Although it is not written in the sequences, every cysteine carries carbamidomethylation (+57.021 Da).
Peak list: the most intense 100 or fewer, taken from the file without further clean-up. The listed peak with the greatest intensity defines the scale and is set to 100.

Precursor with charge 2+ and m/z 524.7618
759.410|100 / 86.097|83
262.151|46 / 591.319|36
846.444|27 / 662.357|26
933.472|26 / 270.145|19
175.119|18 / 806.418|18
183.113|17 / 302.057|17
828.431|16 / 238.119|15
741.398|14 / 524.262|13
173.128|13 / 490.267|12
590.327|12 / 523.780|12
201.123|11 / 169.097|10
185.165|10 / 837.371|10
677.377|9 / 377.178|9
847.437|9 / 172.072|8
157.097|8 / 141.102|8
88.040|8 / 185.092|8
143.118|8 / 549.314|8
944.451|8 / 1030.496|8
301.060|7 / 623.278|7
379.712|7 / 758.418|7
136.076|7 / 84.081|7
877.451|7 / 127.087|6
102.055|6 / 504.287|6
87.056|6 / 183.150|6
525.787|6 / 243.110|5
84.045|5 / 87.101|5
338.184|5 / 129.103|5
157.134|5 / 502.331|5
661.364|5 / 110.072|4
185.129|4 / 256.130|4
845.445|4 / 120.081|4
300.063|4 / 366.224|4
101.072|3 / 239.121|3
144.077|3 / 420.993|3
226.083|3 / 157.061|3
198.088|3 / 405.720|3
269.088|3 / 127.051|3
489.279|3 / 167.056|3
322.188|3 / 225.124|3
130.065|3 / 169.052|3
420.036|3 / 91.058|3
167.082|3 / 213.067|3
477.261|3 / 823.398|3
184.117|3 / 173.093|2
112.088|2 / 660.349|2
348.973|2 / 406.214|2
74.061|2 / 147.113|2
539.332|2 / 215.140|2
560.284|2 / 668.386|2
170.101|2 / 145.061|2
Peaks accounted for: 175.12: y_1 +R, 549.31: y_4 +NFL, 677.38: y_5 +Q, 806.42: y_6 +E, 877.45: y_7 +A, 172.07: b_2 +NG, 243.11: b_3 +A, 660.35: y_5-17, 226.08: b_3-17, 87.06: a_1, 144.08: a_2, 84.05: E-18 immonium, 86.10: L/I immonium, 101.07: Q immonium, 102.06: E immonium, 112.09: R-17 immonium, 120.08: F immonium, 87.10: L/I immonium 13C
Putative peptide: NGAEQNFLR
Estimated probability: 0.98
Alternative assignments: nothing close
Formula: C44H69N15O15
Monoisotopic mass: 1047.5098 Da
Precursor error: -0.7 ppm
Explained intensity: 21%
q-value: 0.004

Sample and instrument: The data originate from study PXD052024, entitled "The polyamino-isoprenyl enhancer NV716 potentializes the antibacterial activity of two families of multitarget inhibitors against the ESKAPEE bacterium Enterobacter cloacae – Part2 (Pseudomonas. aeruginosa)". The sample derives from Pseudomonas aeruginosa BWHPSA046. Sample details: strain: PAO1; material: total cell lysate; extract: streptavidin enrichment of desthiobiotin-clicked proteins. Cleavage enzyme: trypsin. Run on Q Exactive Plus. Fragment peaks have been charge-reduced to 1+ wherever their charge could be determined.